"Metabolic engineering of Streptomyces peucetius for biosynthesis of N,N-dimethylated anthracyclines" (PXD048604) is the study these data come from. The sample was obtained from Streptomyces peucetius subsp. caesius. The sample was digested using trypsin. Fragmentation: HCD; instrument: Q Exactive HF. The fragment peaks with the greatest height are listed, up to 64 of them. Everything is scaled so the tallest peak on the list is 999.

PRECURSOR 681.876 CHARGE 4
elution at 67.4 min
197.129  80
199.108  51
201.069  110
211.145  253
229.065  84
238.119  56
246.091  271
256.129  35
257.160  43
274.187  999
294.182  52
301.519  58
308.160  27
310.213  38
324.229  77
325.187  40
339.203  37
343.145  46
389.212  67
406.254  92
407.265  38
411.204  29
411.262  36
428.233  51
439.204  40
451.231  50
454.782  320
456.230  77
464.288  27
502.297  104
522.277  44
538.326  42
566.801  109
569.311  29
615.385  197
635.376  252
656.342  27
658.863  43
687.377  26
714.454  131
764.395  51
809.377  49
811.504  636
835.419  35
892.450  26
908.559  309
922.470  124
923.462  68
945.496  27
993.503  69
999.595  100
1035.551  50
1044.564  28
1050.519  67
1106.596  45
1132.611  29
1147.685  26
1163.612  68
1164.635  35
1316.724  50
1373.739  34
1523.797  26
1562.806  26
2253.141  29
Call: MNPIISAAELAHELAGPTPPVLLDVR
ID confidence: 90%
Modified residues: none; Theoretical neutral mass: 2723.4680 Da; Intensity explained: 75%; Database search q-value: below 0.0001
Peaks accounted for: 274.187 (y2); 389.212 (y3); 502.297 (y4); 615.385 (y5); 714.454 (y6); 811.504 (y7); 406.254 (y7 2+); 908.559 (y8); 454.782 (y8 2+); 246.091 (b2); 343.145 (b3); 456.230 (b4); 569.311 (b5); 656.342 (b6); 257.160 (y2-NH3); 229.065 (b2-NH3); 439.204 (b4-NH3); 428.233 (a4); 197.129 (internal PV); 199.108 (internal PT); 211.145 (internal PI); 238.119 (internal GPT-H2O); 256.129 (internal GPT); 294.182 (internal PPV); 310.213 (internal PVL); 324.229 (internal PII); 325.187 (internal NPI); 339.203 (internal LAGP); 407.265 (internal PPVL); 411.262 (internal PIIS); 451.231 (internal ELAH); 538.326 (internal PVLLD); 635.376 (internal PPVLLD)